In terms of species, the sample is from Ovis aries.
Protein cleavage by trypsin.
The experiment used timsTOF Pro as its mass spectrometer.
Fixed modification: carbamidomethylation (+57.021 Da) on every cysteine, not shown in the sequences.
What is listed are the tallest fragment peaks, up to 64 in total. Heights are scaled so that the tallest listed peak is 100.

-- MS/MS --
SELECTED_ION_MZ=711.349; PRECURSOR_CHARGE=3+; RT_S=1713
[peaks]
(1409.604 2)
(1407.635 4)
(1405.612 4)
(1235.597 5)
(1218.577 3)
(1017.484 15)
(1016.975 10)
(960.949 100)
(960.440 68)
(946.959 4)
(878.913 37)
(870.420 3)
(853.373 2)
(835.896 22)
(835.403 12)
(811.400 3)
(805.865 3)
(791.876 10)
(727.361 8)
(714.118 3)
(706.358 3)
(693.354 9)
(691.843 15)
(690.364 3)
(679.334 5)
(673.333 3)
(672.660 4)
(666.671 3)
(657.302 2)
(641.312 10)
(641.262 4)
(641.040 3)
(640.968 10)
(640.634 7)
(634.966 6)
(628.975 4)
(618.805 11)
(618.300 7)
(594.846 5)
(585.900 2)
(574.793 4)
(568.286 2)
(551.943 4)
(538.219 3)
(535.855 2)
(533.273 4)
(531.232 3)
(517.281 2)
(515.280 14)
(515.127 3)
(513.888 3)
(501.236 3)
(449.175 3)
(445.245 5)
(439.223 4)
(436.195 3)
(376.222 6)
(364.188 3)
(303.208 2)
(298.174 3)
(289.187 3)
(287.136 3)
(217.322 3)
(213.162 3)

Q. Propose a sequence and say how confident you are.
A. VLYSSEAFSTNFRDPEAAK
Confidence: 0.99

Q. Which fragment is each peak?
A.
213.162  b2
289.187  y3
364.188  internal-LYS
376.222  b3
445.245  b4-H2O
515.280  y5
574.793  y10 2+
618.300  y11 2+
640.634  y17 3+
640.968  y17 3+ isotope
679.334  b6
691.843  y12 2+
727.361  y13 2+
791.876  y14 2+
835.403  y15 2+
878.913  y16 2+
960.440  y17 2+
960.949  y17 2+ isotope
1016.975  y18 2+
1017.484  y18 2+ isotope
1218.577  y11-NH3
1235.597  y11